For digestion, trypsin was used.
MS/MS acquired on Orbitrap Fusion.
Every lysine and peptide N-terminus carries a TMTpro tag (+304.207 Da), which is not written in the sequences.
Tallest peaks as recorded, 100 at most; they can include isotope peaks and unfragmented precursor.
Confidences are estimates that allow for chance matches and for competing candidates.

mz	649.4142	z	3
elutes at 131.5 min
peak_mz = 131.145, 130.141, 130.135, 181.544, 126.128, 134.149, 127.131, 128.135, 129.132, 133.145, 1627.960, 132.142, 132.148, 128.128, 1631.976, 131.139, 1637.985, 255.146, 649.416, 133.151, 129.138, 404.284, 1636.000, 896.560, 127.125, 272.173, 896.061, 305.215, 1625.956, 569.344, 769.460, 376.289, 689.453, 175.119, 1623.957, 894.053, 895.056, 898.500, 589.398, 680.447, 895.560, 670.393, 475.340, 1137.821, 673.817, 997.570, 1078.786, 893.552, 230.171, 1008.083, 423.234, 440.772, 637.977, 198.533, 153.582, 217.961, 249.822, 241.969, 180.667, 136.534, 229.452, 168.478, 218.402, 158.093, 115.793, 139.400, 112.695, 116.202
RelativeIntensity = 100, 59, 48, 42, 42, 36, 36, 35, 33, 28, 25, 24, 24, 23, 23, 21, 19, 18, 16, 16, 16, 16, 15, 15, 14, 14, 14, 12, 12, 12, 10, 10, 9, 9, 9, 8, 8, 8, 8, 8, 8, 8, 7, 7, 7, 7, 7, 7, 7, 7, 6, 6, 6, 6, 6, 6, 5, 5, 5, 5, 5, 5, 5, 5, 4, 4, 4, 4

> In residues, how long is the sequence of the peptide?
12 residues.

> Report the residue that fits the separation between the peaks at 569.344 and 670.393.
The gap equals 101.049 and corresponds to threonine (T), which has a residue mass of 101.048.

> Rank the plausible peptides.
1. VLKVEVTPTVPR, secure, 99%

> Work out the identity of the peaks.
y1 (175.119) | y2 (272.173) | y5 (569.344) | y6 (670.393) | y7 (769.460) | y8 (898.500) | y9 (997.570) | b1 (404.284) | b3^2+ (475.340) | b5^2+ (589.398) | b7^2+ (689.453) | y1-17 (158.093) | y2-17 (255.146) | b7-18^2+ (680.447) | a1 (376.289) | precursor^3+ (649.416) | cleaved tag (305.215) | reporter ion (126.128) | reporter ion (127.125) | reporter ion (127.131) | reporter ion (128.128) | reporter ion (128.135) | reporter ion (129.132) | reporter ion (129.138) | reporter ion (130.135) | reporter ion (130.141) | reporter ion (131.139) | reporter ion (131.145) | reporter ion (132.142) | reporter ion (132.148) | reporter ion (133.145) | reporter ion (133.151) | reporter ion (134.149)

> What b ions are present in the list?
b1, b3, b5 and b7.

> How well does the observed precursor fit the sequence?
From the calculated m/z, 649.4147, an error of -0.7 ppm follows.

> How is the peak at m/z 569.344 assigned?
The ion y5 gives the peak at m/z 569.344; it corresponds to the last 5 residues (PTVPR), charge 1+.

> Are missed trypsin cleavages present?
No cut occurred after K3, so the count is 1.